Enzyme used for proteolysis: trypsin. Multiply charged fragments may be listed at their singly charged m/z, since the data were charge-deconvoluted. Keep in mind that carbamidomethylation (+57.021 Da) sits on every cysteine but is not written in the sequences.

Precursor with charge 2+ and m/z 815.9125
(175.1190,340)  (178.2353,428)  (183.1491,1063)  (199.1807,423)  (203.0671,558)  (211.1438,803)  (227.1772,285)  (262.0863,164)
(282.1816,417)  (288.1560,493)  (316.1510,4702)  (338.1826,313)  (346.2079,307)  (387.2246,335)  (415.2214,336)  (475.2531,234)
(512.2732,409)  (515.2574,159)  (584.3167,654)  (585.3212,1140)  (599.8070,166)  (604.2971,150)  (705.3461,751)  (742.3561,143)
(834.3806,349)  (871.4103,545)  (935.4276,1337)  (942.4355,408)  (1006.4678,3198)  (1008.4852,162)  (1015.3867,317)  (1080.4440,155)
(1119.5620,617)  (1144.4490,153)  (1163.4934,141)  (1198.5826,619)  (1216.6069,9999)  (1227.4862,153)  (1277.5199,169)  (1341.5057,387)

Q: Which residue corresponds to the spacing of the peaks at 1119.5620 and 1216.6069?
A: The spacing of 97.0449 matches proline (P), whose residue mass is 97.0528.

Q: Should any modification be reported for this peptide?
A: No modifications to list.

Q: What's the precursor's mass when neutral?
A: Neutral mass = 2 × (m/z − 1.00728) = 1629.810 Da.

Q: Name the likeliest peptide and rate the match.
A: SDLVPIATETEEAQK
Match confidence: 0.99
Competing matches: none in contention

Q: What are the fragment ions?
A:
mz,ion
346.2079,y3
475.2531,y4
604.2971,y5
705.3461,y6
834.3806,y7
935.4276,y8
1006.4678,y9
1119.5620,y10
1216.6069,y11
203.0671,b2
316.1510,b3
415.2214,b4
512.2732,b5
1198.5826,y11-H2O
599.8070,y11-H2O++
288.1560,a3
387.2246,a4
183.1491,int. PI-CO
211.1438,int. PI
282.1816,int. PIA

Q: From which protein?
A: Laminin subunit beta-2 (LOC113508286, A0A7E5X3R8, Trichoplusia ni), residues 1620 to 1634.

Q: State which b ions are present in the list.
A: b2, b3, b4 and b5.